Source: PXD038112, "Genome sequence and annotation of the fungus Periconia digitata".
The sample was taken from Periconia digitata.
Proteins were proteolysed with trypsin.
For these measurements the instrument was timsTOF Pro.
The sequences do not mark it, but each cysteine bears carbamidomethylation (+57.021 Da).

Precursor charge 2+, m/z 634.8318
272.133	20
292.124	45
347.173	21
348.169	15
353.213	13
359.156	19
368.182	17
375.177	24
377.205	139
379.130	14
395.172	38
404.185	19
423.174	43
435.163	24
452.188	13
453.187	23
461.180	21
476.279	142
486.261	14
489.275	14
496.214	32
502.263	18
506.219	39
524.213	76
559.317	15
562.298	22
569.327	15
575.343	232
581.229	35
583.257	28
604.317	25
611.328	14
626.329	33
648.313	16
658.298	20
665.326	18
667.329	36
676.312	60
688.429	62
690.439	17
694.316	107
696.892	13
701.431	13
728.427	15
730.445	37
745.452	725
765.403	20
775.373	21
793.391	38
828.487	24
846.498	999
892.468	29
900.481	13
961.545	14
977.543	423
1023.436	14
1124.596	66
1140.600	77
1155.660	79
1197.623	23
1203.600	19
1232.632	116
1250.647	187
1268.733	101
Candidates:
  AGYMTGLVVTTR (99%)
PTMs: none
Mass error: -8.2 ppm
Measured neutral mass: 1267.649 Da
Fragment ions: 292.124 b3, 377.205 y3, 395.172 a4, 423.174 b4, 476.279 y4, 489.275 y9++, 524.213 b5, 562.298 y10-NH3++, 575.343 y5, 581.229 b6, 626.329 precursor-NH3++, 676.312 b7-H2O, 688.429 y6, 694.316 b7, 728.427 y7-NH3, 745.452 y7, 775.373 b8-H2O, 793.391 b8, 828.487 y8-H2O, 846.498 y8, 892.468 b9, 977.543 y9, 1140.600 y10, 1197.623 y11